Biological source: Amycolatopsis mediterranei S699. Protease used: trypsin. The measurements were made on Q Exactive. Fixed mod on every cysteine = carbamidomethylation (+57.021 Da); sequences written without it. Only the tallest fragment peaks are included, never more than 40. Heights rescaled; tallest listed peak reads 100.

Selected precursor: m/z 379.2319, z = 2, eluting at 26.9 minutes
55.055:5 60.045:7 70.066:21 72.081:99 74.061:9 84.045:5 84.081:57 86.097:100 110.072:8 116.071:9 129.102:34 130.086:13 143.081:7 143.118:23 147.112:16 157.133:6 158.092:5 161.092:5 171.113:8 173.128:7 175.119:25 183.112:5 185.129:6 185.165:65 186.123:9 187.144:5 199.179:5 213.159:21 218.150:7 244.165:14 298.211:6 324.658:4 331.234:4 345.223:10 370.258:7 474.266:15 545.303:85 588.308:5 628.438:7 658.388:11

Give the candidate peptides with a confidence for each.
VLAEAVR (98%)

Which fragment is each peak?
imm. V	72.081
imm. E-H2O	84.045
imm. L/I	86.097
internal AV-CO	143.118
internal LA-CO	157.133
y1-NH3	158.092
internal AV	171.113
y1	175.119
internal LA	185.129
a2	185.165
b2	213.159
y3	345.223
y4	474.266
y5	545.303
y6	658.388